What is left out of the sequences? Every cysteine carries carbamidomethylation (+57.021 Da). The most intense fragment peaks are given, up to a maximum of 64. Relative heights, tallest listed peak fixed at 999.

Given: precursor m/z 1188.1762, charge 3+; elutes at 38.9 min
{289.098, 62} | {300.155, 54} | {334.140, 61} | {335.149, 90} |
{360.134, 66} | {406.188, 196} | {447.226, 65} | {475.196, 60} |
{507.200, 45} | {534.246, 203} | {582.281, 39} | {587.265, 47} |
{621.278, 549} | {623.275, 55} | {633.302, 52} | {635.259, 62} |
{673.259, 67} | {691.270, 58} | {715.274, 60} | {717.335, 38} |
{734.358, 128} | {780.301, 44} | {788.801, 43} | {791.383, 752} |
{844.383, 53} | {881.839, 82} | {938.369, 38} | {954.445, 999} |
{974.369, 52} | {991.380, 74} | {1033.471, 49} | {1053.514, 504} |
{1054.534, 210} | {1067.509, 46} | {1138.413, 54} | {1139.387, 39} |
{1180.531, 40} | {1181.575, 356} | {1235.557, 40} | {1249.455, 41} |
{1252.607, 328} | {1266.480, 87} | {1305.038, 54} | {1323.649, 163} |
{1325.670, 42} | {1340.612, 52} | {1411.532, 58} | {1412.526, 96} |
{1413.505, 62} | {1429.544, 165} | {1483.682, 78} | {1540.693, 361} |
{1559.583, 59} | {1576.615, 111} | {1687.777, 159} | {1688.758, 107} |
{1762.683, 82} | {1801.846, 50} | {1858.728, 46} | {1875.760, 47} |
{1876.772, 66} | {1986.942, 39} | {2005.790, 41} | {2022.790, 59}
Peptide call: VNTCSEGNEM(+15.99)QYFGELFGCAAQVYGLSQACR (99%)
PTMs: oxidation on M10; Formula: C149H224N42O52S4; Precursor mass error: +0.3 ppm; Backbone bonds with an ion: 22 of 30; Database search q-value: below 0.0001; Observed mass: 3561.507 Da; Residues whose order the peaks leave open: V1-C4, S5-E6, G7-E9, G14-E15, C30-R31
Ions assigned: 335.15 y(2), 406.19 y(3), 534.25 y(4), 621.28 y(5), 734.36 y(6), 791.38 y(7), 954.45 y(8), 1053.51 y(9), 1181.58 y(10), 1252.61 y(11), 1323.65 y(12), 1483.68 y(13), 1540.69 y(14), 1687.78 y(15), 844.38 y(15) 2+, 1986.94 y(18), 1067.51 y(19) 2+, 475.20 b(4), 691.27 b(6), 991.38 b(9), 1138.41 b(10), 1266.48 b(11), 1429.54 b(12), 1576.62 b(13), 1762.68 b(15), 1875.76 b(16), 2022.79 b(17), 717.34 y(6)-NH3, 582.28 y(10)-H2O 2+, 673.26 b(6)-H2O, 974.37 b(9)-NH3, 1249.46 b(11)-NH3, 1411.53 b(12)-H2O, 1412.53 b(12)-NH3, 1559.58 b(13)-NH3, 1858.73 b(16)-NH3, 2005.79 b(17)-NH3, 289.10 GCA internal, 300.16 GEL internal, 334.14 FGE internal, 360.13 QAC internal, 447.23 FGEL internal, 1876.77 b(16) M+1

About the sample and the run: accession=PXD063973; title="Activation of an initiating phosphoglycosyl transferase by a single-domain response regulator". The material is from Myxococcus xanthus DK 1622. The sample: strain: DK1622 background; material: cells. Digestion of the proteins employed trypsin. Data were collected with HCD fragmentation on Orbitrap Exploris 480.